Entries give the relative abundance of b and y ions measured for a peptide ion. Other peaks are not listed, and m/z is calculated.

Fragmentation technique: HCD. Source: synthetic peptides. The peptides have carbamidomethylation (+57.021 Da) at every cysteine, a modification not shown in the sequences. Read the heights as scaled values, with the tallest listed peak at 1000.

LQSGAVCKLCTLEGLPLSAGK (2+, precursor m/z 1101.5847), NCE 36
1646.86; 30 y15
1630.83; 30 b15
1517.75; 30 b14
1486.83; 20 y14
1358.73; 40 y13
1245.65; 80 y12
1218.60; 20 b11
1085.62; 40 y11
984.57; 50 y10
957.52; 70 b9
873.47; 20 y16 2+
871.49; 70 y9
844.43; 40 b8
759.38; 20 b14 2+
742.45; 130 y8
685.42; 40 y7
572.34; 1000 y6
556.31; 60 b6
475.29; 70 y5
457.24; 70 b5
362.20; 480 y4
329.18; 100 b3
275.17; 230 y3
242.15; 220 b2
204.13; 260 y2
147.11; 90 y1

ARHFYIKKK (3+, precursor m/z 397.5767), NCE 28
916.52; 250 b7
788.42; 290 b6
679.45; 270 y5
675.34; 450 b5
522.81; 190 b8 2+
516.39; 440 y4
512.27; 640 b4
413.76; 130 y6 2+
403.30; 260 y3
365.20; 1000 b3
338.17; 180 b5 2+
275.21; 270 y2
256.64; 370 b4 2+
228.15; 240 b2
183.11; 140 b3 2+
147.11; 320 y1

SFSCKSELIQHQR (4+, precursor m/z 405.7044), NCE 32
1010.54; 174 y8
923.51; 87 y7
794.46; 130 y6
693.35; 22 y11 2+
681.38; 304 y5
649.84; 43 y10 2+
569.82; 261 y9 2+
568.30; 1000 y4
505.77; 196 y8 2+
462.57; 174 y11 3+
462.26; 43 y7 2+
440.24; 826 y3
433.56; 87 y10 3+
397.74; 87 y6 2+
380.22; 43 y9 3+
341.19; 87 y5 2+
303.18; 304 y2
284.65; 43 y4 2+
235.11; 130 b2
220.62; 152 y3 2+
175.12; 283 y1

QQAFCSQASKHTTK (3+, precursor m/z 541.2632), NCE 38
1147.55; 208 y10
987.52; 566 y9
900.49; 94 y8
772.43; 906 y7
701.39; 773 y6
683.33; 377 y12 2+
647.81; 396 y11 2+
614.36; 208 y5
574.28; 1000 y10 2+
494.26; 377 y9 2+
486.27; 924 y4
475.23; 113 b4
386.72; 132 y7 2+
351.20; 94 y6 2+
349.21; 490 y3
257.12; 245 b2
248.16; 434 y2
147.11; 642 y1

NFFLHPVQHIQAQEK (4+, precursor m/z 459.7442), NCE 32
1177.63; 30 y10
1080.58; 20 y9
981.51; 60 y8
853.45; 100 y7
716.39; 110 y6
657.85; 100 y11 2+
603.31; 180 y5
589.32; 1000 y10 2+
574.64; 20 y14 3+
540.79; 80 y9 2+
525.62; 110 y13 3+
491.26; 60 y8 2+
476.60; 110 y12 3+
475.25; 130 y4
438.90; 260 y11 3+
427.23; 70 y7 2+
409.19; 20 b3
404.21; 30 y3
393.22; 140 y10 3+
358.70; 20 y6 2+
276.16; 50 y2
262.12; 30 b2
147.11; 90 y1